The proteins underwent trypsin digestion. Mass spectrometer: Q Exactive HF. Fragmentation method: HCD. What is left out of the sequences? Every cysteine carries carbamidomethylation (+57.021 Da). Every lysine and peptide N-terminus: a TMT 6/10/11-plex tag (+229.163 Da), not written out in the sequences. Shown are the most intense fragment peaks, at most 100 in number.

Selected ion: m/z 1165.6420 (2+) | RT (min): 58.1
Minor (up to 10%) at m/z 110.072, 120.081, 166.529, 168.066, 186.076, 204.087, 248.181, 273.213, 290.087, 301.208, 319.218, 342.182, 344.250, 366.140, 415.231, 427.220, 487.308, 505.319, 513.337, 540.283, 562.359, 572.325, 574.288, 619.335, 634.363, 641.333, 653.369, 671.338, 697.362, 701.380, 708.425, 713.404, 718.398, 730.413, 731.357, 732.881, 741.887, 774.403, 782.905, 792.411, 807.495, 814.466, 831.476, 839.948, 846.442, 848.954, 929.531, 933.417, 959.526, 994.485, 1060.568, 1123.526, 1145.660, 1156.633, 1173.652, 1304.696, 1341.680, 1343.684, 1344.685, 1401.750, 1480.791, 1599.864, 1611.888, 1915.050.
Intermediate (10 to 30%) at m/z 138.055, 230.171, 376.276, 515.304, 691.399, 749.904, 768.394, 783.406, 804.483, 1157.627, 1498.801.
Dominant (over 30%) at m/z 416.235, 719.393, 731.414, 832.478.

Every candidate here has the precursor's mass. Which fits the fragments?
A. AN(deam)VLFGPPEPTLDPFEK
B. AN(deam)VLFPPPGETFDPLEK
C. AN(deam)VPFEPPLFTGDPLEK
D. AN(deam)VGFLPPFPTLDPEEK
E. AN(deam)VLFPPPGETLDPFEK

D
The counts of b and y ions that match are 13 for A, 6 for B, 6 for C, 24 for D and 6 for E.

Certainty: 99%
Fragment assignments: 120.081: F immonium; 230.171: intact tag; 273.213: a1; 301.208: b1; 342.182: PPF internal; 376.276: y1; 416.235: b2; 427.220: PTLD internal; 487.308: a3; 505.319: y2; 515.304: b3; 540.283: PPFPT internal; 572.325: b4; 634.363: y3; 653.369: PPFPTL internal; 671.338: PFPTLD internal; 691.399: a5; 701.380: y10++; 713.404: y4-H2O; 719.393: b5; 731.414: y4; 749.904: y11++; 804.483: a6; 814.466: b6-H2O; 832.478: b6; 846.442: y5; 929.531: b7; 959.526: y6; 1060.568: y7; 1145.660: a9; 1156.633: precursor-H2O++; 1157.627: y8; 1173.652: b9; 1304.696: y9; 1401.750: y10; 1480.791: y11-H2O; 1498.801: y11; 1599.864: b13; 1611.888: y12; 1915.050: y15